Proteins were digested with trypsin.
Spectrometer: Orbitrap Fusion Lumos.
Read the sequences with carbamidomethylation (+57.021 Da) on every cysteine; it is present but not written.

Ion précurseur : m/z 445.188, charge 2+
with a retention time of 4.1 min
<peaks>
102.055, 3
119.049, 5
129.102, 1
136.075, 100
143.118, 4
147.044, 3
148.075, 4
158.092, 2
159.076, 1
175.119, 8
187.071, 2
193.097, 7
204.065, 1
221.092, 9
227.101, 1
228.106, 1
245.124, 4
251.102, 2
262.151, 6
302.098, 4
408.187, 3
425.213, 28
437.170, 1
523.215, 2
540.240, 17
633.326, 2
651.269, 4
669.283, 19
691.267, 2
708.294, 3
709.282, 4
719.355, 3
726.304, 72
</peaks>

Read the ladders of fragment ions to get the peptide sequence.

The precursor at m/z 445.188 with charge 2+ has a neutral mass of 888.361 Da.

The y series is read from the C-terminus and starts from water plus a proton (19.018):
y1 175.119: +156.101 = R
y2 262.151: +87.032 = S
y3 425.213: +163.062 = Y
y4 540.240: +115.027 = D
y5 669.283: +129.043 = E
y6 726.304: +57.021 = G
Beyond the last y ion, up to the whole peptide (MH+): 163.06 = Y

The matched peptide reads YGEDYSR and has a calculated mass of 888.361 Da.

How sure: almost certain
Fragment assignments:
- 175.119: y1
- 262.151: y2
- 425.213: y3
- 540.240: y4
- 669.283: y5
- 726.304: y6
- 221.092: b2
- 158.092: y1-NH3
- 245.124: y2-NH3
- 408.187: y3-NH3
- 523.215: y4-NH3
- 651.269: y5-H2O
- 708.294: y6-H2O
- 709.282: y6-NH3
- 193.097: a2
- 159.076: GE-CO internal
- 187.071: GE internal
- 251.102: YS internal
- 302.098: GED internal
- 102.055: imm. E
- 136.075: imm. Y